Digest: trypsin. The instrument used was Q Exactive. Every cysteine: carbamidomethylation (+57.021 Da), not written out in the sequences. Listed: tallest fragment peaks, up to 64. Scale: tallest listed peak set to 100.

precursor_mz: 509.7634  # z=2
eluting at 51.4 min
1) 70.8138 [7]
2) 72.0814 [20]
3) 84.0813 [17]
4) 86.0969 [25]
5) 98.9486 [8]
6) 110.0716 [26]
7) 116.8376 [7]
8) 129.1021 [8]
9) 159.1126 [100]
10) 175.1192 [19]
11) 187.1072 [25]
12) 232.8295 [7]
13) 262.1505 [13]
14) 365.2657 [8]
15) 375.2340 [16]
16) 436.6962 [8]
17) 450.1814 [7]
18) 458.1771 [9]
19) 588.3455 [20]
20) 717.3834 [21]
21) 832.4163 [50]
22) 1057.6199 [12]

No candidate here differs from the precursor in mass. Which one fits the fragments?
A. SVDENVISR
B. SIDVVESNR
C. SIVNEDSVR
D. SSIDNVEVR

Answer: A (SVDENVISR). The b and y ions that match come to 7 for A, 1 for B, 1 for C and 1 for D.

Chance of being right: 0.99
Ions assigned: a2 at 159.1126 | y7 at 832.4163 | b2 at 187.1072 | imm. L/I at 86.0969 | y6 at 717.3834 | imm. V at 72.0814 | y5 at 588.3455 | y1 at 175.1192 | y3 at 375.2340 | y2 at 262.1505